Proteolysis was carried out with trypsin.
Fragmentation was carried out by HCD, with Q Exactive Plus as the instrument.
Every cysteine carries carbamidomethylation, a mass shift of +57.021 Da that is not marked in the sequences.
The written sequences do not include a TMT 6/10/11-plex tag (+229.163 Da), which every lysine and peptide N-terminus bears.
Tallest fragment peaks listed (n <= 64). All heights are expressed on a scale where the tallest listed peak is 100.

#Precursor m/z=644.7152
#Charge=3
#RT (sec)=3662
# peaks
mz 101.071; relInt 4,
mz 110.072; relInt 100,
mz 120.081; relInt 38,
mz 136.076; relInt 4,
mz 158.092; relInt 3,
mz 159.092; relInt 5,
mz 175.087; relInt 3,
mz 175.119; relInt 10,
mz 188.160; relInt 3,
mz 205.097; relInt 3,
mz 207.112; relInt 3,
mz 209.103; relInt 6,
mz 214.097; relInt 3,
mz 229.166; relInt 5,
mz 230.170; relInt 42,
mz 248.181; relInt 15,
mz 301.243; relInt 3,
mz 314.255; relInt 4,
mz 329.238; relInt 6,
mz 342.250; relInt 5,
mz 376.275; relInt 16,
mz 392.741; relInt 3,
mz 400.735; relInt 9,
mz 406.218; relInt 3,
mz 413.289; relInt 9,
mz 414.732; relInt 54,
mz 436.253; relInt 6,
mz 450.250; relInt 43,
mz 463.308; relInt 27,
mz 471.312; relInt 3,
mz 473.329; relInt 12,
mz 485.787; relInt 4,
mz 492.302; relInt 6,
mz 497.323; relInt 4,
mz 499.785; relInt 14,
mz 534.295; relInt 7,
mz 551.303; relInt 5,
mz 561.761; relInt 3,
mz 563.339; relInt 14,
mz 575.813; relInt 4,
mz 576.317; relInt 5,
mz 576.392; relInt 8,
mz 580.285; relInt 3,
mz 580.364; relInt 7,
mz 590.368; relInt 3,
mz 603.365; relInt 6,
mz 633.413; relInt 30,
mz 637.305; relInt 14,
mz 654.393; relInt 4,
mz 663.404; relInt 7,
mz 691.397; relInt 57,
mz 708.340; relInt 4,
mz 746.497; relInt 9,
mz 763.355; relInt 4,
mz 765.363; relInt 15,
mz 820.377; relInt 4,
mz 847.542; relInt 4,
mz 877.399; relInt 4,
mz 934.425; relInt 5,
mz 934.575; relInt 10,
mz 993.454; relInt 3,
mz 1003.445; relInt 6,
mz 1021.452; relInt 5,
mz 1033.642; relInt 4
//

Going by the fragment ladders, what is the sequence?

Given a precursor m/z of 644.7152 and a charge of 3+, the neutral mass equals 1931.124 Da.

Stepping through the y ions from the C-terminus, beginning from water plus a proton (19.018):
y1 376.275: +357.257 = K(+229.16)
y2 463.308: +87.033 = S
y3 576.392: +113.084 = L/I
y4 633.413: +57.021 = G
y5 746.497: +113.084 = L/I
y6 847.542: +101.045 = T
y7 934.575: +87.033 = S
y8 1033.642: +99.067 = V
From the final y ion to the full peptide (MH+): 898.49 = an open gap

b ions: N-terminus first, starting mass one proton (1.007):
b1 329.238: +328.231 = V with the terminal +229.16
b2 492.302: +163.064 = Y
b3 563.339: +71.037 = A
b4 691.397: +128.058 = Q

Between the cleavages of b 691.397 and y 1033.642, by the precursor mass: 208.10 = perhaps A + H (order unknown)

Putting the steps together: VYAQ[gap 208.10]VSTLGLSK. This is not a full sequence. Any L could be I.

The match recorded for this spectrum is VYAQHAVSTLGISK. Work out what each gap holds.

- HA: calculated 208.096, observed 208.10
Whole peptide: calculated 1931.125 Da, measured 1931.124.

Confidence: firm, 99%
Explained peaks: 376.275 (y1), 463.308 (y2), 576.392 (y3), 633.413 (y4), 746.497 (y5), 847.542 (y6), 934.575 (y7), 1033.642 (y8), 329.238 (b1), 492.302 (b2), 563.339 (b3), 691.397 (b4), 414.732 (b5^2), 450.250 (b6^2), 499.785 (b7^2), 406.218 (b5-NH3^2), 534.295 (b8-H2O^2), 301.243 (a1), 663.404 (a4), 209.103 (HA internal), 101.071 (imm(Q)), 110.072 (imm(H)), 136.076 (imm(Y)), 230.170 (cleaved tag)